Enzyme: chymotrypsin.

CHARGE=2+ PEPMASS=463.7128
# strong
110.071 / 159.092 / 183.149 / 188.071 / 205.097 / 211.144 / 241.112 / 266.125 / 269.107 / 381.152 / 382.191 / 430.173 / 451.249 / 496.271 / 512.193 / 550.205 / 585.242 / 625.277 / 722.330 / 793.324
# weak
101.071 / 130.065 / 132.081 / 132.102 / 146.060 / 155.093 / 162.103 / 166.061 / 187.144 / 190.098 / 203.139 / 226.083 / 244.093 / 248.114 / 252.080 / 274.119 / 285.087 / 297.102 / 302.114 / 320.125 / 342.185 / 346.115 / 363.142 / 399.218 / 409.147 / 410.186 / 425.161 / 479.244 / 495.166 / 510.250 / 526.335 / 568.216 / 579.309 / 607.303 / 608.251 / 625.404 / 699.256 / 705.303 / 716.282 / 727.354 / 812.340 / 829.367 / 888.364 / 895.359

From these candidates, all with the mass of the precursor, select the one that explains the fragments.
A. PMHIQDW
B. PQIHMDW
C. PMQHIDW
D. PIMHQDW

PIMHQDW, listed as D.

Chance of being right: 0.99
Fragment ions: y1 at 205.097, y2 at 320.125, y4 at 585.242, y5 at 716.282, y6 at 829.367, b2 at 211.144, b3 at 342.185, b4 at 479.244, b5 at 607.303, b6 at 722.330, y2-H2O at 302.114, y3-H2O at 430.173, y4-NH3 at 568.216, y5-NH3 at 699.256, y6-NH3 at 812.340, b6-NH3 at 705.303, a2 at 183.149, a4 at 451.249, a5 at 579.309, internal HQD at 381.152, internal IMH at 382.191, internal IMHQ at 510.250, internal MHQD at 512.193, imm. Q at 101.071, imm. H at 110.071, imm. W at 159.092